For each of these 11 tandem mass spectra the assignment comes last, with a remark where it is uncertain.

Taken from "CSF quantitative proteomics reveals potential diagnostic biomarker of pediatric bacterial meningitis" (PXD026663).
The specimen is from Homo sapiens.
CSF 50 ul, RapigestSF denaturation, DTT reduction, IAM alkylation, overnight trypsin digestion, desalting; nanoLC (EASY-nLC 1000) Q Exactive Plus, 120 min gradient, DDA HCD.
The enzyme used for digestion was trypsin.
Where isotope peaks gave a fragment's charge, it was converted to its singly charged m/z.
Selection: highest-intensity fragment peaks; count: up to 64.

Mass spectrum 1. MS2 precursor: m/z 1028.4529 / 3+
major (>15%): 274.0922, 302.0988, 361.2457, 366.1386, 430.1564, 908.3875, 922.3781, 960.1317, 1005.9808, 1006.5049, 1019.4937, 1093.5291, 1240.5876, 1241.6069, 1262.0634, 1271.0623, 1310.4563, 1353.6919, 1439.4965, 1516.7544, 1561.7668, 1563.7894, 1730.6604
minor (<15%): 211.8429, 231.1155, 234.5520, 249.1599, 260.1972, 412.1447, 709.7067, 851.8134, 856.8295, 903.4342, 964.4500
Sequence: DGEQIEQEEDDEKYIFSDDSSQLTIK and a sodium ion in place of a proton (+21.982 Da), position not fixed by the fragments
Chance of being right: 40%
Also possible: nothing close
Annotation: 1730.6604 = b14, 430.1564 = b4, 1439.4965 = b12, 1006.5049 = y9, 1353.6919 = y12, 1093.5291 = y10, 302.0988 = b3, 1516.7544 = y13, 1310.4563 = b11, 1271.0623 = y21++, 922.3781 = b15++, 361.2457 = y3, 1262.0634 = y21-H2O++, 856.8295 = b14-H2O++, 260.1972 = y2, 412.1447 = b4-H2O

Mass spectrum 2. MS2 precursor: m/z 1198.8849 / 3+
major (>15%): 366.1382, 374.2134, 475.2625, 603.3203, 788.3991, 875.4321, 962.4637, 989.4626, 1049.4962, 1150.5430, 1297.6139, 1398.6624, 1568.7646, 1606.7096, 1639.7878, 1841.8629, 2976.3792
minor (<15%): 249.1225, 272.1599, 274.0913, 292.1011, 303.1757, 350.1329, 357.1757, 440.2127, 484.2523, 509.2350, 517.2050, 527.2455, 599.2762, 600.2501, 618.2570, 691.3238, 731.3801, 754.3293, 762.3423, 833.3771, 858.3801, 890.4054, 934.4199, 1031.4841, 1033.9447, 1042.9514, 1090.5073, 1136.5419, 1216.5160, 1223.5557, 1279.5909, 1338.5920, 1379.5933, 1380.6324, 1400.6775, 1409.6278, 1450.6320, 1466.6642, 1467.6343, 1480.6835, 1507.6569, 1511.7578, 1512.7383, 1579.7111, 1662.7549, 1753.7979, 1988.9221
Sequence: ADIGC(cam)TPGSGK(cam)DYAGVFSDAGLTFTSSSGQQTAQR
Chance of being right: 50%
Also possible: ADIGC(cam)TPGSGKD(cam)YAGVFSDAGLTFTSSSGQQTAQR - 20%
Annotation (best match): 1150.5430 = y11, 1398.6624 = y13, 1297.6139 = y12, 1049.4962 = y10, 962.4637 = y9, 875.4321 = y8, 1568.7646 = y15, 788.3991 = y7, 475.2625 = y4, 1841.8629 = y18, 1606.7096 = b16, 374.2134 = y3, 1639.7878 = y16, 603.3203 = y5, 357.1757 = b4, 303.1757 = y2, 1988.9221 = y19, 484.2523 = int PGSGK(cam), 1753.7979 = b17, 618.2570 = b6, 1511.7578 = y14, 1450.6320 = b14, 517.2050 = b5, 599.2762 = int PGSGK(cam)D, 1380.6324 = y13-H2O, 731.3801 = y6, 600.2501 = b6-H2O, 272.1599 = a3, 249.1225 = int TF, 1480.6835 = y29-NH3++, 691.3238 = y13-NH3++, 1279.5909 = y12-H2O, 1379.5933 = b13, 754.3293 = b15++, 1216.5160 = b12, 1033.9447 = b21-NH3++, 1507.6569 = b15, 350.1329 = int DYA, 1031.4841 = y10-H2O

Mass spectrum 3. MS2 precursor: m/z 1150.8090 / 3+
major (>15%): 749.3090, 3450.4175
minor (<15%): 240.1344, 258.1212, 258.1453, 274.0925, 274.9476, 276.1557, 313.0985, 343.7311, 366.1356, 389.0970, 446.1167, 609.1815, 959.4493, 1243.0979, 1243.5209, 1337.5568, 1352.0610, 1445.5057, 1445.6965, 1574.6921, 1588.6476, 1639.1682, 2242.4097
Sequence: C(cam)N(-nh3)MGYEYSERGDAVC(cam)TESGWRPLPSC(cam)EEK
Chance of being right: 40%
Also possible: nothing close
Annotation: 3450.4175 = parent, 749.3090 = y6, 258.1453 = y2-H2O, 446.1167 = b4, 276.1557 = y2, 1445.6965 = y12, 959.4493 = y8, 389.0970 = b3, 1445.5057 = b12, 609.1815 = b5, 1588.6476 = y27-NH3++

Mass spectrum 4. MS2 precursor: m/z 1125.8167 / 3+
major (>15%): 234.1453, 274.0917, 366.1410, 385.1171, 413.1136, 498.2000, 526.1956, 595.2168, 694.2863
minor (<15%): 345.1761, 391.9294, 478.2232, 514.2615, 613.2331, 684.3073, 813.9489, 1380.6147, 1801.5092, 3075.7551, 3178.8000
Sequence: C(pyrocam)DGPLSVSSFILPHRPDNEESC(cam)NSSEDESK
Chance of being right: 35%
Also possible: nothing close
Annotation: 526.1956 = b5, 413.1136 = b4, 498.2000 = a5, 595.2168 = b6-H2O, 694.2863 = y6, 385.1171 = a4, 234.1453 = y2, 478.2232 = y4, 613.2331 = b6, 345.1761 = y3-H2O

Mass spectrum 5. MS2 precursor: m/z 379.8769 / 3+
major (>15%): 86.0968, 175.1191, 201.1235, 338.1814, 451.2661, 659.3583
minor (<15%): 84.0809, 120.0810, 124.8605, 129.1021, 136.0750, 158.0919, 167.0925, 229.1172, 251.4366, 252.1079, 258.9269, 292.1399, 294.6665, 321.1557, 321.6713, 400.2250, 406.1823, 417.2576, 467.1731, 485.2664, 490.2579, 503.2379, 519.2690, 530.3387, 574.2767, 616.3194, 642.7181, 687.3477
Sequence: no peptide assigned

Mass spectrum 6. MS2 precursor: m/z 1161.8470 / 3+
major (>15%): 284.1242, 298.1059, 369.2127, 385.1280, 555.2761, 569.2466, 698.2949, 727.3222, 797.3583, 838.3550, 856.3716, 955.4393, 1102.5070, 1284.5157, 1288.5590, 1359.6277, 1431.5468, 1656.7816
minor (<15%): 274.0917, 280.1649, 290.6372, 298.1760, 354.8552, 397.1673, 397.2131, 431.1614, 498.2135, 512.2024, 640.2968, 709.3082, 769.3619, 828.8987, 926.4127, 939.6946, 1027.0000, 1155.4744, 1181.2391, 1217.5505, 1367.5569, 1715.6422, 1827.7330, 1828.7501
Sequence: SHC(cam)IAEVENDEM(ox)PADLPSLAADFVESKDVC(triox)K
Chance of being right: 90%
Also possible: nothing close
PTMs: carbamidomethylation on C3, oxidation on M12 and trioxidation on C30; Formula: C144H227N37O57S3; Backbone bonds with an ion: 21 of 30; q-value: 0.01; Organism: Homo sapiens
Annotation: 284.1242 = int PAD, 1431.5468 = b12, 1656.7816 = y15, 298.1059 = y2, 856.3716 = y7, 727.3222 = y6, 797.3583 = b7, 698.2949 = b6, 1288.5590 = y11, 385.1280 = b3, 369.2127 = int PSLA, 1102.5070 = y9, 569.2466 = b5, 1359.6277 = y12, 838.3550 = y7-H2O, 555.2761 = int PSLAAD, 955.4393 = y8, 1284.5157 = b11, 498.2135 = b4, 1828.7501 = b16 isotope, 512.2024 = y4, 1027.0000 = y19++, 1155.4744 = b10, 1827.7330 = b16, 1367.5569 = b12-CH4SO, 1217.5505 = y10, 828.8987 = y15++, 640.2968 = y5, 926.4127 = b8, 397.1673 = y3, 298.1760 = int LPS, 431.1614 = int M(ox)PAD, 769.3619 = a7, 709.3082 = y6-H2O, 280.1649 = int LPS-H2O

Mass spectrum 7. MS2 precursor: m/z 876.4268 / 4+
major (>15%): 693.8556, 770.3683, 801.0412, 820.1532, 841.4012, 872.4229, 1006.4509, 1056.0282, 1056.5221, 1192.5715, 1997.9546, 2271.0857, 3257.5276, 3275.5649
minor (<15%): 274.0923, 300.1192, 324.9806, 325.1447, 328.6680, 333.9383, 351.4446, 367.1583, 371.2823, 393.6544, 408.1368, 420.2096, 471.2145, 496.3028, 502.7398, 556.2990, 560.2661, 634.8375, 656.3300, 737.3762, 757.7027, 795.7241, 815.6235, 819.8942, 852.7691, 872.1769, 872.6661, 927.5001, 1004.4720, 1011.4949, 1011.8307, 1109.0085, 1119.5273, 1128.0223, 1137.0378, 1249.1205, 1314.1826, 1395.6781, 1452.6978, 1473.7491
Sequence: NLNEKDYELLC(cam)LD(-h2o)GTRKPVEEYANC(cam)HLAR
Chance of being right: 40%
Also possible: NLNEKDYELLC(cam)LDGT(-h2o)RKPVEEYANC(cam)HLAR - 25%; NLNEKDYELLC(cam)LDGTRKPVE(-h2o)EYANC(cam)HLAR - 10%; NLNEKDYELLC(cam)LDGTRKPVEE(-h2o)YANC(cam)HLAR - 10%
Organism: Homo sapiens
Annotation (best match): 2271.0857 = y19, 1056.5221 = y18++ isotope, 3275.5649 = y27, 841.4012 = y7, 770.3683 = y6, 3257.5276 = b27, 1997.9546 = y17, 1056.0282 = y18++, 1006.4509 = b8, 1192.5715 = y20++, 1011.8307 = y25+++ isotope, 757.7027 = y19+++, 656.3300 = y5, 1004.4720 = y8, 1119.5273 = b9, 1011.4949 = y25+++, 328.6680 = y5++, 1249.1205 = y21++, 1452.6978 = y24++, 408.1368 = int DYE, 872.1769 = parent-NH3++++, 560.2661 = b9++, 471.2145 = b4, 502.7398 = y8++, 325.1447 = b3-NH3, 496.3028 = y4

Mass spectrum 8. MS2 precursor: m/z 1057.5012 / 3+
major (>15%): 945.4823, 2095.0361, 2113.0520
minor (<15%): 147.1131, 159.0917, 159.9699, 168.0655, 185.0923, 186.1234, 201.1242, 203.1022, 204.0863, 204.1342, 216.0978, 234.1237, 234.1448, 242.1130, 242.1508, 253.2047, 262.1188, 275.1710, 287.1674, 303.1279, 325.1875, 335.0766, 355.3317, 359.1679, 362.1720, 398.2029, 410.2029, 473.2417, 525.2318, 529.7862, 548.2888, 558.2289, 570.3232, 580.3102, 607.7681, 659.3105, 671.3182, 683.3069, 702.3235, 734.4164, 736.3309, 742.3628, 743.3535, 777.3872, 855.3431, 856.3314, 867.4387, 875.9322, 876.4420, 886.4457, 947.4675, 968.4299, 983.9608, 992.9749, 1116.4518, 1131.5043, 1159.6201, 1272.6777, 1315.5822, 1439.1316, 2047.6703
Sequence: NFPPSQDASGDLYTTSSQ(deam)LTLPATQC(cam)LAGK selected as M+1
Chance of being right: 75%
Also possible: nothing close
Annotation: 945.4823 = y9, 234.1237 = a2, 204.1342 = y2, 359.1679 = b3, 1159.6201 = y11, 777.3872 = y7, 548.2888 = y5, 410.2029 = int PPSQ, 275.1710 = y3, 262.1188 = b2, 525.2318 = int PPSQD, 671.3182 = b6, 398.2029 = int PATQ, 147.1131 = y1, 216.0978 = int ASG, 659.3105 = y6-NH3, 1116.4518 = b11, 1272.6777 = y12, 186.1234 = y2-H2O, 242.1508 = int LAG, 580.3102 = y11++, 473.2417 = y9++, 529.7862 = y10++

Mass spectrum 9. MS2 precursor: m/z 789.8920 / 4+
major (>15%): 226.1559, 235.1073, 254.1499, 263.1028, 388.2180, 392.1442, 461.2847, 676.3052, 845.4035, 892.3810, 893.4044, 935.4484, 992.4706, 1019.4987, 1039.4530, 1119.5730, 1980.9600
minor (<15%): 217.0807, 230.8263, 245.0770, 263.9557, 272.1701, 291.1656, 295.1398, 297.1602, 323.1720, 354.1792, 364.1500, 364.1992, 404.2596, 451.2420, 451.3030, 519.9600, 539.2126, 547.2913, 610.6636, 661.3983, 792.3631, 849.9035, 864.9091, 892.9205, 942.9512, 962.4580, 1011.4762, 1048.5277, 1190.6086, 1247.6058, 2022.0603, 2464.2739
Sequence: KLSENTDFLAPGVSSFTDSNQQESITK(cam)R
Chance of being right: 35%
Also possible: nothing close
Annotation: 935.4484 = b8, 1019.4987 = y18++, 1119.5730 = b10, 254.1499 = int PGV, 461.2847 = y3, 661.3983 = y5, 892.9205 = y15++, 1048.5277 = b9, 962.4580 = y17-NH3++, 364.1500 = int TDF, 451.2420 = y7-NH3++

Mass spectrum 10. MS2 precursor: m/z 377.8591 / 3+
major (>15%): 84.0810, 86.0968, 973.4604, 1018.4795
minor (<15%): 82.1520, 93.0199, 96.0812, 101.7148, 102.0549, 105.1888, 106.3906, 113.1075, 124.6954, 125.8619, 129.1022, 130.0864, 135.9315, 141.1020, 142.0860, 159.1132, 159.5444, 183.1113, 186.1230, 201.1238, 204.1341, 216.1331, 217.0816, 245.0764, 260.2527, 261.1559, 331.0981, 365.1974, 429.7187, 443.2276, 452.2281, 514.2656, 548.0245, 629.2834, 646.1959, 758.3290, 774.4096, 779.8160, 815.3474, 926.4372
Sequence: LDELRDE(cam)GK
Chance of being right: 40%
Also possible: LDELRD(cam)EGK - 25%
Annotation (best match): 86.0968 = Imm-L/I, 1018.4795 = y8, 84.0810 = Imm-K-NH3, 452.2281 = y7++, 774.4096 = y6, 204.1341 = y2, 129.1022 = y1-H2O, 217.0816 = int DE-CO, 130.0864 = y1-NH3, 245.0764 = int DE, 201.1238 = a2, 514.2656 = int DELR, 186.1230 = y2-H2O, 102.0549 = Imm-E, 443.2276 = y7-H2O++

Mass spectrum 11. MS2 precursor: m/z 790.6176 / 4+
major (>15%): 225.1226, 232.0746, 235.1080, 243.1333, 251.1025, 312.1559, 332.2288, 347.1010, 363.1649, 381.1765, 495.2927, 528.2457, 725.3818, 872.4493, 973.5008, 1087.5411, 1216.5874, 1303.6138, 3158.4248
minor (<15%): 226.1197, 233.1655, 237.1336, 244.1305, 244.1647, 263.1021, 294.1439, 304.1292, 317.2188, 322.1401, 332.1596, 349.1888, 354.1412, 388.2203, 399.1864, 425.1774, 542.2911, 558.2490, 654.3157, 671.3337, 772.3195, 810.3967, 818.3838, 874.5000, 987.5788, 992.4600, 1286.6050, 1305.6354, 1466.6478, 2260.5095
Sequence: ELSSFIDKGQELC(cam)ADYSENTFTEYK(cam)K
Chance of being right: 35%
Also possible: nothing close
Annotation: 725.3818 = y5, 347.1010 = int C(cam)AD, 1087.5411 = y8, 872.4493 = y6, 243.1333 = b2, 312.1559 = b3-H2O, 1216.5874 = y9, 973.5008 = y7, 495.2927 = y3, 332.2288 = y2, 225.1226 = b2-H2O, 1303.6138 = y10, 235.1080 = int SF, 232.0746 = int C(cam)A, 251.1025 = int YS, 363.1649 = int NTF, 304.1292 = int SSF-H2O, 244.1305 = int DK, 349.1888 = int YK(cam), 322.1401 = int SSF, 399.1864 = b4-H2O